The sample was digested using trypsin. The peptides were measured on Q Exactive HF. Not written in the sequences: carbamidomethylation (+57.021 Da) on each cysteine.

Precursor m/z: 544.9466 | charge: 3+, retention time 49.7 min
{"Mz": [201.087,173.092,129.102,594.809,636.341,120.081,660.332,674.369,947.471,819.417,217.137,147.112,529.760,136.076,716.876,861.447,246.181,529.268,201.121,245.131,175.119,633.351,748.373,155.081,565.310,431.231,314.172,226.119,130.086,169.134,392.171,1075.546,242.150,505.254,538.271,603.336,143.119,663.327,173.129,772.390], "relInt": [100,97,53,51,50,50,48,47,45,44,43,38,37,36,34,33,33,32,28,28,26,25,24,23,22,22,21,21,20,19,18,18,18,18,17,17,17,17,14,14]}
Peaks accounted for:
b2	201.09
a2	173.09
y10++	594.81
y11++	660.33
y8	947.47
y7	819.42
internal LM-CO	217.14
y9-NH3++	529.76
y12++	716.88
y9-H2O++	529.27
internal LM	245.13
y1	175.12
y5	633.35
y6	748.37
b3	314.17
y3	392.17
y9	1075.55
internal LQ	242.15
y4	505.25
y9++	538.27
y13-H2O++	772.39
Likeliest peptide: AELMLQQADKLGCR
Posterior probability: 99%
Next best: none in contention
Elemental formula: C67H117N21O22S2
Precursor mass error: +3.4 ppm
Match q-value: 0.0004